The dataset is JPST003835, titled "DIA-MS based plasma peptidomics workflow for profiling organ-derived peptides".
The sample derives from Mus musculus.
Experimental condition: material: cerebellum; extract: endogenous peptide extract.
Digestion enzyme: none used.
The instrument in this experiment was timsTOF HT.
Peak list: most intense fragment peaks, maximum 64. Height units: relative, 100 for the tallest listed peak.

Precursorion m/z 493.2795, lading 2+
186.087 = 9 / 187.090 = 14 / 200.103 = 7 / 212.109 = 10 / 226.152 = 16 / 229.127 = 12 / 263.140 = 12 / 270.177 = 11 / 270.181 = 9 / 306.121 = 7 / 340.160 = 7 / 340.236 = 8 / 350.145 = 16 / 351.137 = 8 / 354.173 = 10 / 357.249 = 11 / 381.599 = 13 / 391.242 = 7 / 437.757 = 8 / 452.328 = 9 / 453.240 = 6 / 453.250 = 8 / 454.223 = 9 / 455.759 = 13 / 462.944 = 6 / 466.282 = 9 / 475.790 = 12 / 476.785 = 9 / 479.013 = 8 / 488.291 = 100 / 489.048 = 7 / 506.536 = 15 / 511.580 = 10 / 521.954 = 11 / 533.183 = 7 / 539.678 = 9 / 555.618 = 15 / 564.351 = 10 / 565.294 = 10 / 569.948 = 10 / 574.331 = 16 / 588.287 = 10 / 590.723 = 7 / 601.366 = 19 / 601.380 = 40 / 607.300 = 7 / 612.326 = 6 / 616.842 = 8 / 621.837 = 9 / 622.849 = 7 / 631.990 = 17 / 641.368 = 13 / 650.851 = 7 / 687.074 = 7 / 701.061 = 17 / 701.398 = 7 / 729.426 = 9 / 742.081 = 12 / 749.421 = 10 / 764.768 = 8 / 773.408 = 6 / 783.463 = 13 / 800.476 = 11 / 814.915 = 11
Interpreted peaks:
b2+	186.087
a3+	229.127
y2+	263.140
y3+	391.242
y4+	488.291
y5+	601.380
y6+	729.426
y7+	800.476
Putative peptide: GQAQIPKLM (99%)
Monoisotopic mass: 984.5426 Da
Bond coverage: 6 of 8
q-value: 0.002
Precursor neutral mass: 984.544 Da
Stretches of unproven order: G1-Q2, L8-M9